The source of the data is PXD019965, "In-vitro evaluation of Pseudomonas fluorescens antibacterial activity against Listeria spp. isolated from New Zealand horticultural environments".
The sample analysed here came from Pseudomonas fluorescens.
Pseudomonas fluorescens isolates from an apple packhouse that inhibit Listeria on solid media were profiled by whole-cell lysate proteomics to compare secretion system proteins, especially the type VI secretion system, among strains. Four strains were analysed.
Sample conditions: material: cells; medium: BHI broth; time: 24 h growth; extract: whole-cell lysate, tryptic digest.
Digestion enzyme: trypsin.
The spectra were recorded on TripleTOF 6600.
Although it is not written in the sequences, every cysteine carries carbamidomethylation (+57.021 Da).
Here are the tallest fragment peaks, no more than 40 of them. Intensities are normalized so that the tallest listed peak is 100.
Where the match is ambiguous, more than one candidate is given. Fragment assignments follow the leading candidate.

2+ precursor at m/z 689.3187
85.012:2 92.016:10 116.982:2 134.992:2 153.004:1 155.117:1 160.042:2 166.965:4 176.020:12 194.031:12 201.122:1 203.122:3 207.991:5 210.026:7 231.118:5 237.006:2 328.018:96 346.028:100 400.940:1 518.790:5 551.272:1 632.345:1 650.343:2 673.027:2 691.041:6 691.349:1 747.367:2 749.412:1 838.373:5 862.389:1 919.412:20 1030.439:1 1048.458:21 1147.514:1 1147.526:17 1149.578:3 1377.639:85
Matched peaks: 632.345 = y5, 747.367 = y6, 862.389 = y7, 919.412 = y8, 1048.458 = y9, 1147.526 = y10, 231.118 = b2, 1030.439 = y9-H2O, 203.122 = a2, 1377.639 = precursor
Best hit: VMVEGDDETQVR
P(correct): 0.99
Mods: none; Calculated monoisotopic mass: 1376.6242 Da; Precursor mass error: -1.0 ppm; Protein: Phosphoglucosamine mutase (glmM, C3K264); Species: Pseudomonas fluorescens; Residues the ladder does not order: V1-M2, E8-R12